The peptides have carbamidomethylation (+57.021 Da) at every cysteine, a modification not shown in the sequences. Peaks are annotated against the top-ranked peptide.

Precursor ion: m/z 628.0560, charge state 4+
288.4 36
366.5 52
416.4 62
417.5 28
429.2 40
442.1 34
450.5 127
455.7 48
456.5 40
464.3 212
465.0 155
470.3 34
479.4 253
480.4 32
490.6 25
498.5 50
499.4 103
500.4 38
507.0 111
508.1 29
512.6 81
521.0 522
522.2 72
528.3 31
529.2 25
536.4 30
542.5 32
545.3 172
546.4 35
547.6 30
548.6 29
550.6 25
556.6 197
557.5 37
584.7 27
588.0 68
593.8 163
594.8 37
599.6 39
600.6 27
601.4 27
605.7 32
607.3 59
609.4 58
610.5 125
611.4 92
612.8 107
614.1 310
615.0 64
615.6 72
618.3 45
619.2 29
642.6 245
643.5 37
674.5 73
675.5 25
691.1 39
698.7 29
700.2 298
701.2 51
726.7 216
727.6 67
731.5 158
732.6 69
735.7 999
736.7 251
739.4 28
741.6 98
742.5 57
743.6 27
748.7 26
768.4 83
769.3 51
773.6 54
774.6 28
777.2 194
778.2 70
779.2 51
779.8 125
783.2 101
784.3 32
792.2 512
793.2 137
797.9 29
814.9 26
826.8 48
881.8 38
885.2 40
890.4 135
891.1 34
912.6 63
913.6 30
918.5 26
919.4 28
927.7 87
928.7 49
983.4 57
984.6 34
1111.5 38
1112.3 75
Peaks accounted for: y2 288.4; y3 416.4; y4 545.3; y5 674.5; y6 731.5; y8²⁺ 479.4; y11²⁺ 593.8; y12²⁺ 642.6; y13²⁺ 700.2; y14²⁺ 735.7; y15²⁺ 792.2; b5 499.4; b7 741.6; b8 927.7; b8²⁺ 464.3; b9²⁺ 521.0; b10²⁺ 556.6; b11²⁺ 614.1; b15²⁺ 777.2; b17²⁺ 890.4; y15-H2O²⁺ 783.2; b6-NH3 610.5; b5 M+1 500.4; y4 M+1 546.4; y5 M+1 675.5; y6 M+1 732.6; b7 M+1 742.5; b8 M+1 928.7
Leading candidate: KIDAAQNWLADPN[Deamidated]GGPEGEEQIR - probable, 90%
Precursor mass error: +2.7 ppm | Share of listed intensity explained: 57% | Bond coverage: 13 of 22 | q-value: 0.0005 | Protein: Vinculin (VCL, P18206) | Position in protein: 387-409 | Observed mass: 2508.195 Da | Order not fixed by the main ion series: K1-A5, Q6-N7, N13-G15, P16-E17, I22-R23

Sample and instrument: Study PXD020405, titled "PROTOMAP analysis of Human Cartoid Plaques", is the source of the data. Species of origin: Homo sapiens. Proteins were cut into peptides with trypsin. MS2 fragmentation method: CID. Fragment tolerance: 0.5 m/z.